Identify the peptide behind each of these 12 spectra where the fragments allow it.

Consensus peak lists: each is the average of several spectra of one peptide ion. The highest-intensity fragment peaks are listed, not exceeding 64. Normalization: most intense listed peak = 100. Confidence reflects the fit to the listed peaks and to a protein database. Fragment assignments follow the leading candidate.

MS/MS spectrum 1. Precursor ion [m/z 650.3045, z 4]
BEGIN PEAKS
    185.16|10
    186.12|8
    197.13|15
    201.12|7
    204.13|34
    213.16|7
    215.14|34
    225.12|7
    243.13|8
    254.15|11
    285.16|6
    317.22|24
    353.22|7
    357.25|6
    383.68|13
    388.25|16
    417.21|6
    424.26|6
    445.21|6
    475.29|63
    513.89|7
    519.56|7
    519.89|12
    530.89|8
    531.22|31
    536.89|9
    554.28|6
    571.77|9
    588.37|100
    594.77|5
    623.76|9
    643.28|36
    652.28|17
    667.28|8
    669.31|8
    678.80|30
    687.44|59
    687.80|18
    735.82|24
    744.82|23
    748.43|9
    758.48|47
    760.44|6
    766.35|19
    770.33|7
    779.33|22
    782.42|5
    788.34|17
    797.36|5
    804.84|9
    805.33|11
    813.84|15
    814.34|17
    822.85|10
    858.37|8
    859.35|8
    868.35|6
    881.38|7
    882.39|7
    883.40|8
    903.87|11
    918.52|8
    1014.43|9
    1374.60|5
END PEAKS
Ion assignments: 204.13 (y2), 317.22 (y3), 388.25 (y4), 475.29 (y5), 588.37 (y6), 687.44 (y7), 758.48 (y8), 243.13 (b2), 186.12 (y2-18), 225.12 (b2-18), 445.21 (b4-18), 883.40 (b8-18), 215.14 (a2), 185.16 (int(VL-28)), 201.12 (int(LS)), 213.16 (int(VL))
Proposed sequence: EIGYVHSDM(+57.02)GFDANSC(+57.02)AVLSAIGK (0.55); EIGYVHSDMGFD(+57.02)ANSC(+57.02)AVLSAIGK (0.25); EIGYVH(+57.02)SDMGFDANSC(+57.02)AVLSAIGK (0.05)
The fragments leave the site open.
Protein: S-adenosylmethionine synthase (metK, P0A817)
Location: 75-98
Organism: Escherichia coli

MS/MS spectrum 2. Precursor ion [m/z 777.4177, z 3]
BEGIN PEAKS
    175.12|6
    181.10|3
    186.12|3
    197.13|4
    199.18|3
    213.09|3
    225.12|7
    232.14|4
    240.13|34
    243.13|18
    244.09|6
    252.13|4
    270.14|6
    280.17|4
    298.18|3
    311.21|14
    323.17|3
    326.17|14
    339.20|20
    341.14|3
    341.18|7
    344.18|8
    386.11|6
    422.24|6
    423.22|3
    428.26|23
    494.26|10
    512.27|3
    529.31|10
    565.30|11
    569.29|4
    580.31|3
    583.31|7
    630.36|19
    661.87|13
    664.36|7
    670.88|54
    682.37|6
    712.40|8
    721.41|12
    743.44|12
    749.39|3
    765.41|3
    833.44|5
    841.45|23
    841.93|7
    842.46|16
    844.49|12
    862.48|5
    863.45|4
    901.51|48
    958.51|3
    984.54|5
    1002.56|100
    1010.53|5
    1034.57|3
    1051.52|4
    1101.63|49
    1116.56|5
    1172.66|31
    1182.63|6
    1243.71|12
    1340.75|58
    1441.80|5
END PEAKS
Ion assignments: 175.12 (y1), 232.14 (y2), 428.26 (y4), 529.31 (y5), 630.36 (y6), 743.44 (y7), 844.49 (y8), 901.51 (y9), 1002.56 (y10), 1101.63 (y11), 1172.66 (y12), 1243.71 (y13), 1340.75 (y14), 670.88 (y14(2+)), 1441.80 (y15), 721.41 (y15(2+)), 842.46 (y17(2+)), 243.13 (b2), 344.18 (b3), 984.54 (y10-18), 661.87 (y14-18(2+)), 712.40 (y15-18(2+)), 225.12 (b2-18), 326.17 (b3-18), 197.13 (int(PV)), 240.13 (int(PAA)), 252.13 (int(TPA-18)), 270.14 (int(TPA)), 280.17 (int(TPV-18)), 298.18 (int(TPV)), 339.20 (int(PAAV)), 341.18 (int(TPAA))
Proposed sequence: EITM(+15.99)RELTPAAVTGTLTTPVGR (0.99)
Elemental formula: C99H172N28O34S
Cleavages seen: 17 of 21
Protein: Aspartate-semialdehyde dehydrogenase (asd, P0A9Q9)
Location: 310-331
Organism: Escherichia coli

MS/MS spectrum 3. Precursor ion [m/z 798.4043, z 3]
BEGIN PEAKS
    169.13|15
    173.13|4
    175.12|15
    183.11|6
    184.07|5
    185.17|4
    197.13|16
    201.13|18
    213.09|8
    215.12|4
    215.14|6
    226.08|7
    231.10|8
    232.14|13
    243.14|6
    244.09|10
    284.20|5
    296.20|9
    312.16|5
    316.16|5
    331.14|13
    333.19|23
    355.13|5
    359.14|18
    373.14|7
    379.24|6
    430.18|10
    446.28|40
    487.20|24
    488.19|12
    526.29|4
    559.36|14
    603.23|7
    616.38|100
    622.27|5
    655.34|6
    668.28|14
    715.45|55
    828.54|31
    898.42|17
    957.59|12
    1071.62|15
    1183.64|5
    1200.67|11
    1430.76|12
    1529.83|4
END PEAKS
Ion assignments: 175.12 (y1), 232.14 (y2), 333.19 (y3), 446.28 (y4), 559.36 (y5), 616.38 (y6), 715.45 (y7), 828.54 (y8), 957.59 (y9), 1071.62 (y10), 1200.67 (y11), 1430.76 (y13), 1529.83 (y14), 215.12 (y2-17), 316.16 (y3-17), 1183.64 (y11-17), 359.14 (b3-18), 430.18 (b4-18), 487.20 (b5-18), 169.13 (int(PV-28)), 173.13 (int(VT-28)), 183.11 (int(VT-18)), 197.13 (int(PV)), 201.13 (int(VT)), 213.09 (int(TE-18)), 215.14 (int(IT)), 226.08 (int(EN-18)), 231.10 (int(TE)), 243.14 (int(EL)), 244.09 (int(EN)), 284.20 (int(GII)), 296.20 (int(PVV)), 355.13 (int(EEN-18)), 373.14 (int(EEN)), 526.29 (int(PVVTE)), 655.34 (int(PVVTEE))
Proposed sequence: (+58.01)-NGFAGYPVVTEENELVGIITGR (0.99)
Elemental formula: C106H165N27O36
Cleavages seen: 13 of 21
Protein: Inosine-5'-monophosphate dehydrogenase (guaB, P0ADG7)
Location: 116-137
Organism: Escherichia coli

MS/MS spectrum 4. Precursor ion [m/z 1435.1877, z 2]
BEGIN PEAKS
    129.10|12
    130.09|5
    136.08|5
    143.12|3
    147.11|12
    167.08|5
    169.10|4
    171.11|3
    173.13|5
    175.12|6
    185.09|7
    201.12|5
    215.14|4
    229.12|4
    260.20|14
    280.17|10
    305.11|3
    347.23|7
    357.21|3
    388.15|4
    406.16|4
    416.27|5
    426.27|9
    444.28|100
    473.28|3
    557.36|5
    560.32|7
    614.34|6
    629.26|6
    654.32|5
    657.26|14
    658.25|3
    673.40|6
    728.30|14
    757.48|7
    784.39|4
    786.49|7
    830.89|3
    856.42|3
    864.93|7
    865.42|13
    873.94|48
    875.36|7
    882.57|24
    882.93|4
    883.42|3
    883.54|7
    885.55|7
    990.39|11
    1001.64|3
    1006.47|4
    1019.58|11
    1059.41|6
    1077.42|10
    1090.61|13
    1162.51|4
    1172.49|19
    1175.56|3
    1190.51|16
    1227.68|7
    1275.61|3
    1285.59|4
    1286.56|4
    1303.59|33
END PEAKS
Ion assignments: 147.11 (y1), 260.20 (y2), 347.23 (y3), 444.28 (y4), 557.36 (y5), 757.48 (y7), 1019.58 (y9), 1090.61 (y10), 129.10 (y1-18), 130.09 (y1-17), 426.27 (y4-18)
Proposed sequence: ALC(+57.02)KQM(+15.99)QAECTFTNHAFDSLIPSLK (0.90)
Elemental formula: C124H197N33O39S3
Cleavages seen: 8 of 24
Protein: ABC transporter arginine-binding protein 1 (artJ, P30860)
Location: 53-77
Organism: Escherichia coli

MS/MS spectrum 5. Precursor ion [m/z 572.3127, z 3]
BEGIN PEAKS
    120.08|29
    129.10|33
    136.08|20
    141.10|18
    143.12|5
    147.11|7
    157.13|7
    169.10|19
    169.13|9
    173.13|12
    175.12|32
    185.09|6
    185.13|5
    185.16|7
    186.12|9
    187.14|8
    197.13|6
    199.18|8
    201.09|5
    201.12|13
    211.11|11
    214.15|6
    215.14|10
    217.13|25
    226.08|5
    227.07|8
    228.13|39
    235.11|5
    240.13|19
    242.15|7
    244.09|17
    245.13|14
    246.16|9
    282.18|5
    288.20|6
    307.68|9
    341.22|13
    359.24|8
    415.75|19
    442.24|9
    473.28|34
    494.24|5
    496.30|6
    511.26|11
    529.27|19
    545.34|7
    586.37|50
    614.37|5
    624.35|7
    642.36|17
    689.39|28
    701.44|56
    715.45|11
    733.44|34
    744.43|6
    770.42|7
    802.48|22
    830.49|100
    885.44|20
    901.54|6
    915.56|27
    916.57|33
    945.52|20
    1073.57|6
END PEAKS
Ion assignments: 175.12 (y1), 288.20 (y2), 359.24 (y3), 473.28 (y4), 586.37 (y5), 733.44 (y6), 830.49 (y7), 415.75 (y7(2+)), 945.52 (y8), 1073.57 (y9), 442.24 (b4), 529.27 (b5), 642.36 (b6), 770.42 (b7), 885.44 (b8), 240.13 (b2-17), 120.08 (b2-18(2+)), 511.26 (b5-18), 624.35 (b6-18), 614.37 (a6), 157.13 (int(AL-28)), 173.13 (int(SL-28)), 185.13 (int(AL)), 186.12 (int(KG)), 201.12 (int(SL)), 214.15 (int(LQ-28)), 217.13 (int(PF-28)), 228.13 (int(LN)), 242.15 (int(LQ)), 244.09 (int(QD)), 245.13 (int(PF))
Proposed sequence: (+57.02)-AKGQSLQDPFLNALR (0.85); AK(+57.02)GQSLQDPFLNALR (0.10)
The fragments leave the site open.
Elemental formula: C75H123N23O23
Cleavages seen: 11 of 14
Protein: RNA-binding protein Hfq (hfq, P0A6X3)
Location: 2-16
Organism: Escherichia coli

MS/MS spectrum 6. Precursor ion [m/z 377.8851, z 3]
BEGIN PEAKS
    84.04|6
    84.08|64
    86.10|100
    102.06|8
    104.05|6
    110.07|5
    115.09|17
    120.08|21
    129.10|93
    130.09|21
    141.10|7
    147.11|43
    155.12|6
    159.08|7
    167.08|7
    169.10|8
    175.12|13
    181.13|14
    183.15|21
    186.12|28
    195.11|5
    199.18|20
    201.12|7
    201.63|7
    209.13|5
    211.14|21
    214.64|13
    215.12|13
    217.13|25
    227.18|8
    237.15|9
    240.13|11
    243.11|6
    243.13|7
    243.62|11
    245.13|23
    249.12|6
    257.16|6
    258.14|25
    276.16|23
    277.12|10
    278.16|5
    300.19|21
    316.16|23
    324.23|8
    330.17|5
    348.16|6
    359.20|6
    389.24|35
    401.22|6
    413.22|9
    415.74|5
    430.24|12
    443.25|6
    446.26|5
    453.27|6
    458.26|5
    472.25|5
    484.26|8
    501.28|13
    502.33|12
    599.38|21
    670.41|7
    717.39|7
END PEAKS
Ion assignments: 147.11 (y1), 276.16 (y2), 389.24 (y3), 599.38 (y5), 300.19 (y5(2+)), 670.41 (y6), 186.12 (b2), 129.10 (y1-18), 130.09 (y1-17), 258.14 (y2-18), 169.10 (b2-17), 316.16 (int(FAP)), 324.23 (int(PLL)), 348.16 (int(P(+31.99)FA)), 453.27 (int(PLLE)), 84.04 (E-18 immonium), 84.08 (K-17 immonium), 86.10 (L/I immonium), 102.06 (E immonium), 120.08 (F immonium)
Proposed sequence: GKP(+31.99)FAPLLEK (0.99)
Elemental formula: C53H86N12O15
Cleavages seen: 6 of 9
Protein: Large ribosomal subunit protein uL2 (rplB, P60422)
Location: 27-36
Organism: Escherichia coli

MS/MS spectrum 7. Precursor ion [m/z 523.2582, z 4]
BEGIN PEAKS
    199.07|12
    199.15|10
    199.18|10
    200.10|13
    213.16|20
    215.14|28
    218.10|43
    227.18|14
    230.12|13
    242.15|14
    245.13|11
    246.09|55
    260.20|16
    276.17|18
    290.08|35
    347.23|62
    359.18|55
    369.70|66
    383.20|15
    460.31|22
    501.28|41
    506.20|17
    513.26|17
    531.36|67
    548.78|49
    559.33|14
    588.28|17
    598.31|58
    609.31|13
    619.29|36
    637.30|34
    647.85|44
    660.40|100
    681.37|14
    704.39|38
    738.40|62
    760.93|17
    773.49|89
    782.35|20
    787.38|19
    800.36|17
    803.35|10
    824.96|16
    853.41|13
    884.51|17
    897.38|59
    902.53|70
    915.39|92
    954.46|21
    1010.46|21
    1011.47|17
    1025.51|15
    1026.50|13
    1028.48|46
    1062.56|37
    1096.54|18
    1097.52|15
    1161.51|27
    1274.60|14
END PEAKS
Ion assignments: 260.20 (y2), 347.23 (y3), 531.36 (y5), 660.40 (y6), 773.49 (y7), 902.53 (y8), 1062.56 (y9), 637.30 (b5), 800.36 (b6), 915.39 (b7), 1028.48 (b8), 884.51 (y8-18), 506.20 (b4-18), 619.29 (b5-18), 782.35 (b6-18), 897.38 (b7-18), 609.31 (a5), 290.08 (int(C(+57.02)E))
Proposed sequence: EEQHLYDLC(+57.02)ELEALSLK (0.99)
Elemental formula: C91H144N22O32S
Cleavages seen: 10 of 16
Protein: NAD(P)H-flavin reductase (fre, P0AEN1)
Location: 142-158
Organism: Escherichia coli

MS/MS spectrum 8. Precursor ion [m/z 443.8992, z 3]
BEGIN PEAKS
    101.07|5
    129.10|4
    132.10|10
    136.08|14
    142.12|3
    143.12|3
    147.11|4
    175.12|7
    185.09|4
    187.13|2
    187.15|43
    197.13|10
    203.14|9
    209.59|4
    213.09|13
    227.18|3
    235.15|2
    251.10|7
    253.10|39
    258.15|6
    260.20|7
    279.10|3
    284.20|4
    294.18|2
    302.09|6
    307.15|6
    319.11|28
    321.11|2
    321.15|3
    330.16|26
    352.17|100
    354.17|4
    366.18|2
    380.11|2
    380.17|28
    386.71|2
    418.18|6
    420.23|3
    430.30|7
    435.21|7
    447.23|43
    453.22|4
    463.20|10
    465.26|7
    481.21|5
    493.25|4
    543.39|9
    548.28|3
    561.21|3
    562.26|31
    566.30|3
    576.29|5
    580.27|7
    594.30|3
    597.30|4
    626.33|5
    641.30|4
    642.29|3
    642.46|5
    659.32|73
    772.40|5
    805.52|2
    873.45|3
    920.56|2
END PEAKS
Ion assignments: 175.12 (y1), 447.23 (y4), 562.26 (y5), 659.32 (y6), 330.16 (y6(2+)), 772.40 (y7), 386.71 (y7(2+)), 873.45 (y8), 641.30 (y6-18), 642.29 (y6-17), 321.15 (y6-18(2+)), 101.07 (Q immonium)
Proposed sequence: M(+15.99)PVITLPDGSQR (0.98)
Elemental formula: C56H96N16O19S
Cleavages seen: 6 of 11
Protein: Threonine--tRNA ligase (thrS, P0A8M3)
Location: 1-12
Organism: Escherichia coli

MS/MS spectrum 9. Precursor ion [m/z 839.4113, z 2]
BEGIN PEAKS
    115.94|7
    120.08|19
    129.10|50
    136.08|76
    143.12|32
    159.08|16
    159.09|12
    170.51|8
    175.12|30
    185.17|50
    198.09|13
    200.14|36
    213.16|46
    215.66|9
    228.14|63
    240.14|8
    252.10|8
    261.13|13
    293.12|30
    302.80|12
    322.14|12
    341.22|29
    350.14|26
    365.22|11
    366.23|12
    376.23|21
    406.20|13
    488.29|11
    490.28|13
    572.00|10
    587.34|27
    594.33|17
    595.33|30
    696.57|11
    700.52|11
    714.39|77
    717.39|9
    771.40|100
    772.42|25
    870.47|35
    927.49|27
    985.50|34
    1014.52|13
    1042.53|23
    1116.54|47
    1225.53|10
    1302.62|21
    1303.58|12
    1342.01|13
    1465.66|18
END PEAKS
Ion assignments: 175.12 (y1), 488.29 (y4), 714.39 (y6), 870.47 (y8), 985.50 (y9), 1116.54 (y10), 1302.62 (y11), 1465.66 (y12), 213.16 (b2), 376.23 (b3), 185.17 (a2), 136.08 (Y immonium)
Proposed sequence: VLYE(+57.02)MDGVPEELAR (0.85); VLYEM(+57.02)DGVPEELAR (0.10)
The fragments leave the site open.
Elemental formula: C73H116N18O25S
Cleavages seen: 8 of 13
Protein: Large ribosomal subunit protein uL16 (rplP, P0ADY7)
Location: 101-114
Organism: Escherichia coli

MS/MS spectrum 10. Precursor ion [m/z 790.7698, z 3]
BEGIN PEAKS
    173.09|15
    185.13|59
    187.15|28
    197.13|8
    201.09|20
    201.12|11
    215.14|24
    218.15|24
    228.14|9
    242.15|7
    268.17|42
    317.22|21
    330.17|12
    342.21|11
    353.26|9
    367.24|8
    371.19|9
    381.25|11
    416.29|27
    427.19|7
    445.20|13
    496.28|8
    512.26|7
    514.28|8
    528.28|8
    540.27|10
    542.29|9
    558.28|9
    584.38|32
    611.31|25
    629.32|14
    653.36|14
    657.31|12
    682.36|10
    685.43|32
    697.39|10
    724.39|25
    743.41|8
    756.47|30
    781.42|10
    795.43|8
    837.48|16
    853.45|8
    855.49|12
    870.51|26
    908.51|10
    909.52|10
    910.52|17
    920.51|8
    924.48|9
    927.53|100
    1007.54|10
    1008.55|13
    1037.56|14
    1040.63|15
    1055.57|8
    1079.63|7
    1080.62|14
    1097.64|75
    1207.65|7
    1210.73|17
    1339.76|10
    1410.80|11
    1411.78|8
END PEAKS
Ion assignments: 218.15 (y2), 317.22 (y3), 416.29 (y4), 185.13 (b2), 629.32 (b6), 855.49 (b8), 1055.57 (b10), 201.12 (y2-17), 584.38 (y6-18), 920.51 (y18-17(2+)), 268.17 (b3-18), 381.25 (b4-18), 496.28 (b5-18), 611.31 (b6-18), 724.39 (b7-18), 837.48 (b8-18), 908.51 (b9-18), 1037.56 (b10-18), 228.14 (int(GLG)), 330.17 (int(TLD)), 342.21 (int(DLL)), 371.19 (int(AEIG)), 445.20 (int(TLDD)), 909.52 (b9-18 13C)
Proposed sequence: LATLDDLLAEIGLGNAM(+57.02)SVVVAK (0.90)
Elemental formula: C104H180N26O34S
Cleavages seen: 7 of 22
Protein: Bifunctional (p)ppGpp synthase/hydrolase SpoT (spoT, P0AG24)
Location: 517-539
Organism: Escherichia coli

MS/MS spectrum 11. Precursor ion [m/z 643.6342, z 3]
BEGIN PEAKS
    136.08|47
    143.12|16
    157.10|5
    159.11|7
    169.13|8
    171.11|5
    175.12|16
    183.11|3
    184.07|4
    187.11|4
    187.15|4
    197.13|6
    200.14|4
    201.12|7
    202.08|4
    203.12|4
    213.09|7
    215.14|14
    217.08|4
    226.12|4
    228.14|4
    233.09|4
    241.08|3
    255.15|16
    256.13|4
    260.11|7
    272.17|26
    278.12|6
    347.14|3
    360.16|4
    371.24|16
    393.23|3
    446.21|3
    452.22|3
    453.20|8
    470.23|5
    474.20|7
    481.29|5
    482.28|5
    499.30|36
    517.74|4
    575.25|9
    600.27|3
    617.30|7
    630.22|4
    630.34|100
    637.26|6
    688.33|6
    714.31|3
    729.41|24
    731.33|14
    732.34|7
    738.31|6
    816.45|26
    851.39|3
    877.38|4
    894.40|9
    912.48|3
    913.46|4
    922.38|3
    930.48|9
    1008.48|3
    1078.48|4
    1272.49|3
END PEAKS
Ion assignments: 175.12 (y1), 272.17 (y2), 371.24 (y3), 499.30 (y4), 630.34 (y5), 729.41 (y6), 816.45 (y7), 930.48 (y8), 575.25 (b4), 255.15 (y2-17), 481.29 (y4-18), 482.28 (y4-17), 912.48 (y8-18), 913.46 (y8-17), 159.11 (int(SV-28)), 169.13 (int(VP-28)), 184.07 (int(NS-18)), 187.11 (int(SV)), 197.13 (int(VP)), 200.14 (int(QV-28)), 202.08 (int(NS)), 228.14 (int(QV)), 233.09 (int(MT)), 260.11 (int(MQ)), 278.12 (int(NY)), 446.21 (int(SVMQ)), 136.08 (Y immonium)
Proposed sequence: (+100.02)-LMTEFNYNSVMQVPR (0.99)
Elemental formula: C84H129N21O27S2
Cleavages seen: 9 of 14
Protein: Large ribosomal subunit protein uL5 (rplE, P62399)
Location: 16-30
Organism: Escherichia coli

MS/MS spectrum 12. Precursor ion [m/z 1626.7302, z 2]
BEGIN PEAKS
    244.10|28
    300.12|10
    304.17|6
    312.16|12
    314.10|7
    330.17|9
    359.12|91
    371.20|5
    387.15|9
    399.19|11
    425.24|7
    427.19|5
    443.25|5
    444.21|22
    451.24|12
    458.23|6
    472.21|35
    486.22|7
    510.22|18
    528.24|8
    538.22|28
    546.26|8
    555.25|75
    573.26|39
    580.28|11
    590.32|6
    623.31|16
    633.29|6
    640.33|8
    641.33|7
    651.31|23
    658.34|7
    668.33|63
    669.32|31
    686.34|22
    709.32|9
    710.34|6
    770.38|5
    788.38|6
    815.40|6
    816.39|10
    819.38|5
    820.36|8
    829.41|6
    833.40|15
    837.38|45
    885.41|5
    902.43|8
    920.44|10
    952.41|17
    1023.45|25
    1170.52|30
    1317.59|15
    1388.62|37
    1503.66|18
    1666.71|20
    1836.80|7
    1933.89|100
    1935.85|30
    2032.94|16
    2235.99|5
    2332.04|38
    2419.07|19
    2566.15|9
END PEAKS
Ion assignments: 304.17 (y2), 451.24 (y3), 580.28 (y4), 709.32 (y5), 837.38 (y6), 952.41 (y7), 1023.45 (y8), 1170.52 (y9), 1317.59 (y10), 1388.62 (y11), 1503.66 (y12), 1666.71 (y13), 1836.80 (y15), 1933.89 (y16), 2032.94 (y17), 2332.04 (y20), 2419.07 (y21), 2566.15 (y22), 819.38 (y6-18), 820.36 (y6-17), 669.32 (b6-18), 816.39 (b7-18), 244.10 (int(DQ)), 300.12 (int(PSD)), 312.16 (int(DVP)), 330.17 (int(DIT)), 387.15 (int(QEE)), 399.19 (int(PSDV)), 443.25 (int(DITL)), 546.26 (int(PGLYD))
Proposed sequence: (+58.01)-GEDITLFSPSDVPGLYDAFFADQEEFER (0.99)
Elemental formula: C147H206N32O52
Cleavages seen: 18 of 27
Protein: Ribonucleoside-diphosphate reductase 1 subunit alpha (nrdA, P00452)
Location: 350-377
Organism: Escherichia coli

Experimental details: The sample originates from Escherichia coli. For these spectra the fragmentation method was HCD.